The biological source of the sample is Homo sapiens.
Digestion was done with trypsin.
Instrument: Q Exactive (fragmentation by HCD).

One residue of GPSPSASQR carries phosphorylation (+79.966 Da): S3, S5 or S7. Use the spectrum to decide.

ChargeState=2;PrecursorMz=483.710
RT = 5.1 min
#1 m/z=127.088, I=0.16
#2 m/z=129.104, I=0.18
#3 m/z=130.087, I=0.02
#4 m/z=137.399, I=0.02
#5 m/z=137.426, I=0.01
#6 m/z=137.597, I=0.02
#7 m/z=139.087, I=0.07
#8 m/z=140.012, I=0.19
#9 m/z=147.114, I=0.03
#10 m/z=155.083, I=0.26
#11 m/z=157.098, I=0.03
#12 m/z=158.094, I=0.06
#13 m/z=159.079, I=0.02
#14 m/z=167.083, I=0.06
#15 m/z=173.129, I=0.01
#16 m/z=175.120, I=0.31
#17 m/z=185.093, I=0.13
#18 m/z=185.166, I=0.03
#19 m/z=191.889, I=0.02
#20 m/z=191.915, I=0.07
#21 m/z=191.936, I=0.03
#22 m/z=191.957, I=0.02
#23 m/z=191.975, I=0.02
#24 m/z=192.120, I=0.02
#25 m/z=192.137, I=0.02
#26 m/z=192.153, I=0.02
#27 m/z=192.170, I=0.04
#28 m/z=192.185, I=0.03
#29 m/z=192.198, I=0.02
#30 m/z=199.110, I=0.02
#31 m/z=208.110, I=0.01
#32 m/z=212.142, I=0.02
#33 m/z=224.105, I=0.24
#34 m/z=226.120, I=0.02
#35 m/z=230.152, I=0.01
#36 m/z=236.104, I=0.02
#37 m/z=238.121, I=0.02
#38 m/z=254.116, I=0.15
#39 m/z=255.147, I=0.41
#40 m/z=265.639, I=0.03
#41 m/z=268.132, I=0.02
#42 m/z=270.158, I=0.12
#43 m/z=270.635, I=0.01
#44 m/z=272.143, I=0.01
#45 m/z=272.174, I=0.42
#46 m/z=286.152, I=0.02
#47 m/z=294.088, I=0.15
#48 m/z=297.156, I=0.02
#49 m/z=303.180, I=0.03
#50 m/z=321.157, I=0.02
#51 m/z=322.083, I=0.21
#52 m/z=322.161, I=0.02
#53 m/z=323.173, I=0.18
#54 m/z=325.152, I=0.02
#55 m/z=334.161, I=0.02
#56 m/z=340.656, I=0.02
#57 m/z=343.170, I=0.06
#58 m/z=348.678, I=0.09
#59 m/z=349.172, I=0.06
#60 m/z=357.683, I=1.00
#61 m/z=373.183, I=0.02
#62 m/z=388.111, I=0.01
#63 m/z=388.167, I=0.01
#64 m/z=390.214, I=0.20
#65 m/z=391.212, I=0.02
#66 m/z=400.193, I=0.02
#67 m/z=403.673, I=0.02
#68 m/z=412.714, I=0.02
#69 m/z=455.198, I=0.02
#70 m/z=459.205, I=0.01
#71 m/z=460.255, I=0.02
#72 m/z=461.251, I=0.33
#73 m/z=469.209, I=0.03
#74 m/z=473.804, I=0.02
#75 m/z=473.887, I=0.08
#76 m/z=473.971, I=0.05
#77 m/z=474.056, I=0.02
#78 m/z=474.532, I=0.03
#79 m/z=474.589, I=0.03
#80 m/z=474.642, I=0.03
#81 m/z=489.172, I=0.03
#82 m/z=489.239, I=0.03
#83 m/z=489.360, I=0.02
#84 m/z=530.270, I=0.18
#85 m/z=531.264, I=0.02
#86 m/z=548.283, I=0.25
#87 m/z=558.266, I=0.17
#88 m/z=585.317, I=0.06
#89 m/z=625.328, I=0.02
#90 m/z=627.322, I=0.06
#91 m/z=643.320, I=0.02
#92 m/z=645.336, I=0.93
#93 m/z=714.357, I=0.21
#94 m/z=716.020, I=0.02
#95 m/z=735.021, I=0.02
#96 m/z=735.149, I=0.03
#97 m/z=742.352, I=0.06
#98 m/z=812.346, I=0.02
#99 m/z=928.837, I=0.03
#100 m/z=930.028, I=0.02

With the modification on S3 there is a fit to b3 at 322.083, y5 at 548.283 and y6 at 645.336; with it on S5 there is not. Ion(s) y4 at 461.251, y5 at 548.283 and y6 at 645.336: match for S3, no match for S7. The peptide is GPS[Phospho]PSASQR, with the modification on S3.

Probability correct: 0.99
Ion assignments: a2 127.088 | b2 155.083 | internal PS-CO 157.098 | y1-NH3 158.094 | internal SA 159.079 | internal PS-H2O 167.083 | y1 175.120 | internal PS 185.093 | b3-H3PO4 224.105 | y5-H2O++ 265.639 | y2-NH3 286.152 | a3 294.088 | y2 303.180 | b4-H3PO4 321.157 | b3 322.083 | y6++ 323.173 | y7-H3PO4++ 357.683 | y3-NH3 373.183 | y3 390.214 | y8++ 455.198 | y4 461.251 | y5-H2O 530.270 | y5 548.283 | y6-H2O 627.322 | y6 645.336 | y7-H3PO4 714.357